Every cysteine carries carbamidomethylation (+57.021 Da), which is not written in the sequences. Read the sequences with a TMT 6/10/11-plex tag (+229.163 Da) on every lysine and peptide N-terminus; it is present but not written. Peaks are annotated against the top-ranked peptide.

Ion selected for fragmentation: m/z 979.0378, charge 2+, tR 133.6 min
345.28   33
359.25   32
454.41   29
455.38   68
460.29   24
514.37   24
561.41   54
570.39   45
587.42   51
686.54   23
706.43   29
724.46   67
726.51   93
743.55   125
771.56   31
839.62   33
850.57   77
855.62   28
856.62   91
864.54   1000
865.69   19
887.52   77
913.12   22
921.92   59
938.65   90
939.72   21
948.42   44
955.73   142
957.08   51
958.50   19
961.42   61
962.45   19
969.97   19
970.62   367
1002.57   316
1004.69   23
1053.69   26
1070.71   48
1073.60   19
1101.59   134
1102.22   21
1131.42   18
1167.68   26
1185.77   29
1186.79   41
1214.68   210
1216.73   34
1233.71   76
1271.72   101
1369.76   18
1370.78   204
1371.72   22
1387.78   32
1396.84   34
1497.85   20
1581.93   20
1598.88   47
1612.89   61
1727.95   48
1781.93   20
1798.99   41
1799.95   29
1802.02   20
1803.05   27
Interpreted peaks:
  587.42 y3
  686.54 y4
  743.55 y5
  856.62 y6
  955.73 y7
  1070.71 y8
  1233.71 y9
  1396.84 y10
  1497.85 y11
  1598.88 y12
  359.25 b1
  460.29 b2
  561.41 b3
  724.46 b4
  887.52 b5
  1002.57 b6
  1101.59 b7
  1214.68 b8
  1271.72 b9
  1370.78 b10
  1727.95 b11
  864.54 b11²⁺
  913.12 b12²⁺
  570.39 y3-NH3
  726.51 y5-NH3
  839.62 y6-NH3
  938.65 y7-NH3
  1053.69 y8-NH3
  1216.73 y9-NH3
  1581.93 y12-NH3
  706.43 b4-H2O
  1186.79 a8
  939.72 y7-NH3 M+1
  1371.72 b10 M+1
Peptide: ETTYYDVLGVKPN
Confidence in the match: confident, 99%
Close rivals: none found
Modified residues: only the fixed ones
Matched intensity: 72%
Bonds covered: 12 of 12
Protein match: DnaJ homolog subfamily A member 1 (DNAJA1, P31689)
Position in protein: 4-16
Protein's organism: Homo sapiens
Neutral mass: 1956.061 Da
Termini: one end was not made by the enzyme
Order not fixed by the main ion series: none

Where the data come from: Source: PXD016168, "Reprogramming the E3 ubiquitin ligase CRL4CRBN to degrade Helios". Sample: Homo sapiens. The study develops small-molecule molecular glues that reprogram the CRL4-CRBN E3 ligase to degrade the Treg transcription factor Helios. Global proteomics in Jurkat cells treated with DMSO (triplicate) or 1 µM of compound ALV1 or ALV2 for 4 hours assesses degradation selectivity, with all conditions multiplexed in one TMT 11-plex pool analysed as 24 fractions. Recorded for this sample: run type: fraction series; strain: Jurkat; material: cells; health: T-cell acute lymphoblastic leukemia cell line; time: 4 hours; tmt channels: vehicle (DMSO) x3, ALV1 1 µM, ALV2 1 µM; fraction: 24. Proteins were cut into peptides with trypsin. Data were collected with CID fragmentation on Orbitrap Fusion Lumos. Fragments were measured at unit resolution, so match them within 0.5 m/z.